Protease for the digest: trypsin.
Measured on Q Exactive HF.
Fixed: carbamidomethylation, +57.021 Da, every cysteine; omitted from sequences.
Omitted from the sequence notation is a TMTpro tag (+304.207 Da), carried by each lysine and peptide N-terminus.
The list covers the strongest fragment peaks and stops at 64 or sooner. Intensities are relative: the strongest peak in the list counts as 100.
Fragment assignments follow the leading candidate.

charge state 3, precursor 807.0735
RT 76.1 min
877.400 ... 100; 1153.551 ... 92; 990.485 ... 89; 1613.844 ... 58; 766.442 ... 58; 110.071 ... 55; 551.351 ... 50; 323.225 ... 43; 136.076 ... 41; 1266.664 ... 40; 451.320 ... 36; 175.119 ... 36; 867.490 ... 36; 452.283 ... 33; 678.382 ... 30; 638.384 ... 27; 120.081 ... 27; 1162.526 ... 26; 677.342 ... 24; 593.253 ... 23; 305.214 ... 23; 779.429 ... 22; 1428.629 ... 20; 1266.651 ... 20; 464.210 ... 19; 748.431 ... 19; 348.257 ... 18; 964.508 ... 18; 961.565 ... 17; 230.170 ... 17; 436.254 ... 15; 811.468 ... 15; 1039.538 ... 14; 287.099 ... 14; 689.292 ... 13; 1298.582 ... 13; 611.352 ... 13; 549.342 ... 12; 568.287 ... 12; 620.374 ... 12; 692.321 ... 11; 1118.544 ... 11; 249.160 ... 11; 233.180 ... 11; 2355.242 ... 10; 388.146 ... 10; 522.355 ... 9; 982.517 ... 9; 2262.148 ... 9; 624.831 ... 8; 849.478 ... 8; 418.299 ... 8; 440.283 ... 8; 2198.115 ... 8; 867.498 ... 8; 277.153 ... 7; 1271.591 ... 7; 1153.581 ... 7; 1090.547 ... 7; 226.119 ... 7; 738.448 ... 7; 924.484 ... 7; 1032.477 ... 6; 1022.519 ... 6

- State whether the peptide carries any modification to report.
  Yes, report deamidation on N6.

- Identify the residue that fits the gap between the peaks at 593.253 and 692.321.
  The gap comes to 99.068. The residue that fits is valine (V), residue mass 99.068.

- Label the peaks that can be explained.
  175.119: y1+ +R, 464.210: y4+ +SSD, 593.253: y5+ +E, 692.321: y6+ +V, 877.400: y8+ +AN, 990.485: y9+ +I, 1153.551: y10+ +Y, 452.283: b1+ +F, 551.351: b2+ +V, 638.384: b3+ +S, 766.442: b4+ +Q, 867.490: b5+ +T, 982.517: b6+ +N(+0.98), 1039.538: b7+ +G, 1153.581: b8+ +N, 1266.664: b9+ +L, 1613.844: b12+ +YIA, 620.374: b3-H2O+, 748.431: b4-H2O+, 849.478: b5-H2O+, 964.508: b6-H2O+, 1022.519: b7-NH3+, 738.448: a4+, 249.160: internal LY-CO, 277.153: internal LY, 287.099: internal N(+0.98)GN, 388.146: internal TN(+0.98)GN, 120.081: immonium F, 136.076: immonium Y, 305.214: whole tag

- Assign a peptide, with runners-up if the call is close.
  FVSQTN(+0.98)GNLYIANVESSDR
Match probability: 99%